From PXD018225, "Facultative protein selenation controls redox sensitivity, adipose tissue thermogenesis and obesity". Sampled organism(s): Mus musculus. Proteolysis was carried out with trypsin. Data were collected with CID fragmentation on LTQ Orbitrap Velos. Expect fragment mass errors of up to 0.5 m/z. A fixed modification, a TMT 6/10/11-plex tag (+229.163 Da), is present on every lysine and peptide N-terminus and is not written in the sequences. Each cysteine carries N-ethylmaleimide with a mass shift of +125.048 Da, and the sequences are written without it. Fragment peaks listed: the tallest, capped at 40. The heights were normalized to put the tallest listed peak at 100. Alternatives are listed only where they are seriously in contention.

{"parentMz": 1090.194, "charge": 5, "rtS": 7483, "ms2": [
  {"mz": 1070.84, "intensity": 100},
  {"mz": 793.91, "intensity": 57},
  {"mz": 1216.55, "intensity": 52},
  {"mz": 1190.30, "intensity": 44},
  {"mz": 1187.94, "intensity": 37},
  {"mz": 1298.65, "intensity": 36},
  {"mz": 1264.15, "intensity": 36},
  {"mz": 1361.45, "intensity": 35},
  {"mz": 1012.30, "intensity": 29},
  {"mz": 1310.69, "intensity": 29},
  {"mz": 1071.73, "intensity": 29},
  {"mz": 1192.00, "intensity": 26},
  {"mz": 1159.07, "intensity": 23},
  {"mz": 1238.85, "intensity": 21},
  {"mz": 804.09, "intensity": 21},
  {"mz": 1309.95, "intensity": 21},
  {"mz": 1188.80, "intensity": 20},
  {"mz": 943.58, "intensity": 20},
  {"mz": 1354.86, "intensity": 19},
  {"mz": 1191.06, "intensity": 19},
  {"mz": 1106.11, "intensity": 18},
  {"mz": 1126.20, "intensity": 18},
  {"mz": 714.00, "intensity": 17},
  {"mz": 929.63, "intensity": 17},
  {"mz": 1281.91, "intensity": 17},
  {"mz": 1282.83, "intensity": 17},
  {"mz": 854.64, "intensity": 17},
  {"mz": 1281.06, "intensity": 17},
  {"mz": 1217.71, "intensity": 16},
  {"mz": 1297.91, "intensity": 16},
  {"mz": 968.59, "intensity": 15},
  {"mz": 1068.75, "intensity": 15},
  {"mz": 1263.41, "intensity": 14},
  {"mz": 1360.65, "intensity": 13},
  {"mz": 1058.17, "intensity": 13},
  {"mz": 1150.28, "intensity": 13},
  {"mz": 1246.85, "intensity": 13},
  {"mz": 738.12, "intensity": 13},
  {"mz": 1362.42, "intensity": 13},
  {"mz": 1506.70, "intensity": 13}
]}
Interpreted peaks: 929.63 (y4); 1070.84 (y13^2+); 1187.94 (y15^2+); 1281.91 (y17^2+); 1360.65 (y19^2+); 804.09 (b10^2+); 854.64 (b11^2+); 1012.30 (b13^2+); 1068.75 (b14^2+); 1190.30 (b16^2+); 1506.70 (b34^3+); 1354.86 (b19-H2O^2+)
Proposed peptides:
* MFILDKVEGDTCSLNEFSITGSTYAPIGEVQKDDKPVK isolated at M+1 - 0.80
* MFILDKVEGDTCSLN[Deamidated]EFSITGSTYAPIGEVQKDDKPVK - 0.10
The extra dalton could be deamidation or an isotope peak.
Organism: Mus musculus; Observed mass: 5445.934 Da (M+1 peak)